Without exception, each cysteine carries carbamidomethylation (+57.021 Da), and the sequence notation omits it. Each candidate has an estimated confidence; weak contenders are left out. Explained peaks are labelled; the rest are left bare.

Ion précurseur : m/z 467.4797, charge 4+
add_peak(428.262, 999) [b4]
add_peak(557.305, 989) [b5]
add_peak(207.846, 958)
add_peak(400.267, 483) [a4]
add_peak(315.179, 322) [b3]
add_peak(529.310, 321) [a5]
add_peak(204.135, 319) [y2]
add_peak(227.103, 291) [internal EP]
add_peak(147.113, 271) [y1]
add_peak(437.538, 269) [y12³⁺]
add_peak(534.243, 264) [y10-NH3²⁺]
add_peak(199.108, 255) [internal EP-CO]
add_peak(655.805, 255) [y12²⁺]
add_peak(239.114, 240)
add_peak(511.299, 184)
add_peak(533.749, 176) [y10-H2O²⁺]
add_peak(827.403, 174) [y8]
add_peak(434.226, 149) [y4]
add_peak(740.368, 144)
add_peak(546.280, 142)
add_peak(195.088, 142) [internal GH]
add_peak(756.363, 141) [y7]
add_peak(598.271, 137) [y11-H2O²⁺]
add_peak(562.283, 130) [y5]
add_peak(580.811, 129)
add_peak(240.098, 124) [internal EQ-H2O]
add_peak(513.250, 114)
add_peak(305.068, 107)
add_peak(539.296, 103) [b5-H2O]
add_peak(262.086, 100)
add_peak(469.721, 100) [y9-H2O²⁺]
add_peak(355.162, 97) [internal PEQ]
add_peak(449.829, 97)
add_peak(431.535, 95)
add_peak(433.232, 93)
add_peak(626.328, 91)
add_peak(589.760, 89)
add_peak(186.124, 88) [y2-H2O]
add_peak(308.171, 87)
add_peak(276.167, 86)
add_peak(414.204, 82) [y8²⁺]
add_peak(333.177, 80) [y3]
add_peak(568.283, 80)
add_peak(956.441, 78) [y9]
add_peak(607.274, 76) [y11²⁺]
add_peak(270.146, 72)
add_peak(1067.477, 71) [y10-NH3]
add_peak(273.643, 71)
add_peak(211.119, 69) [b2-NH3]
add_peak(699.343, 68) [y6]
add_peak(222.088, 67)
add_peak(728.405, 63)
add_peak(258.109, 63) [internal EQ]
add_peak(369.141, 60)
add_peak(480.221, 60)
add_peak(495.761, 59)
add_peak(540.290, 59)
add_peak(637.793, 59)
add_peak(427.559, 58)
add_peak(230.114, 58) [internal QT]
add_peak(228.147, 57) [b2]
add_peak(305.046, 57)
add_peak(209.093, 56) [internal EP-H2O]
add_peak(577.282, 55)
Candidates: {"RASLEPEQEAGHQTEGK": "99%"}
Formula: C76H123N25O30 | Monoisotopic mass: 1865.8868 Da | Share of listed intensity explained: 67% | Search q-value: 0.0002 | Source protein: Cell growth regulator with EF hand domain protein 1 (Cgref1, Q8R1U2) | Location: 196-212 | Taxon: Mus musculus | Stretches of unproven order: R1-A2, E7-Q8

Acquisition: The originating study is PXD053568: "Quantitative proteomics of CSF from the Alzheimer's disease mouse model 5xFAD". The sample was prepared from Mus musculus. 5 µL CSF digested with LysC/trypsin in ammonium bicarbonate with deoxycholate, reduced and alkylated, STAGE-tip C18 desalting; EASY-nLC 1000, 120 min gradient, Q Exactive HF, DDA and DIA; label-free quantification. Recorded for this sample: material: cerebrospinal fluid. The protease here was trypsin. Acquired on Q Exactive HF with HCD.